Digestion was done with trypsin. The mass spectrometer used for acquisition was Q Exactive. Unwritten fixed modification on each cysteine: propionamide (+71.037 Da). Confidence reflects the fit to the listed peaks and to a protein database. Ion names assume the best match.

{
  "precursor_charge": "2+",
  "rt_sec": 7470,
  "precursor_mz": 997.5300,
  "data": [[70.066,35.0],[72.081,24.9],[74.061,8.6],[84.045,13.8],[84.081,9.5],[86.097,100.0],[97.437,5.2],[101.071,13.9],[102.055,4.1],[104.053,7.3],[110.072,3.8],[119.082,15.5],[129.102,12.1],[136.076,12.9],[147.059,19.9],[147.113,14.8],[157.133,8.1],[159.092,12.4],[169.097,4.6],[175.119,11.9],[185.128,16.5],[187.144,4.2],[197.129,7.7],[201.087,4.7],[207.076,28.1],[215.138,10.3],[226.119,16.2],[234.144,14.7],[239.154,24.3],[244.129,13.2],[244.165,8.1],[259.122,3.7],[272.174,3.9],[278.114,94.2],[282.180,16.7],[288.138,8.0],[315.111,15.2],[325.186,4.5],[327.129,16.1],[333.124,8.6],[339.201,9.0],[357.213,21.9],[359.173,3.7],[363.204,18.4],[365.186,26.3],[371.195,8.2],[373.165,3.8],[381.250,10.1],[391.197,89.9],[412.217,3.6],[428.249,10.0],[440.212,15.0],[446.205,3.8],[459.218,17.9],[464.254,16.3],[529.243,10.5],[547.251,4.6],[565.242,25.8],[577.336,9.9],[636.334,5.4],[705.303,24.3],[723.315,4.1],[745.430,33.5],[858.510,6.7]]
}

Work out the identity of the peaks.
m/z 147.113: y1+
m/z 234.144: y2+
m/z 365.186: y3+
m/z 464.254: y4+
m/z 577.336: y5+
m/z 745.430: y7+
m/z 858.510: y8+
m/z 207.076: b1+
m/z 278.114: b2+
m/z 391.197: b3+
m/z 565.242: b4+
m/z 723.315: b6+
m/z 129.102: y1-H2O+
m/z 705.303: b6-H2O+
m/z 363.204: a3+
m/z 157.133: AI-CO internal
m/z 169.097: PA internal
m/z 185.128: AI internal
m/z 282.180: ALP internal
m/z 288.138: IC internal
m/z 315.111: CSA-H2O internal
m/z 333.124: CSA internal
m/z 359.173: AIC internal
m/z 381.250: PALV internal
m/z 446.205: AICS internal
m/z 70.066: imm. P
m/z 72.081: imm. V
m/z 84.081: imm. K-NH3
m/z 86.097: imm. L/I
m/z 104.053: imm. M
m/z 136.076: imm. Y

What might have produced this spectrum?
(carb)-YAICSALAASALPALVMSK
ID confidence: 90%

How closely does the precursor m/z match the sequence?
The computed m/z is 997.5261; the error is therefore +3.9 ppm.

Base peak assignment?
The annotation at m/z 86.097 is imm. L/I, which stands for the immonium ion of leucine or isoleucine.

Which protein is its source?
Large ribosomal subunit protein uL4 (RPL4, P36578), residues 122 to 140.

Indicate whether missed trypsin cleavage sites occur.
There are none.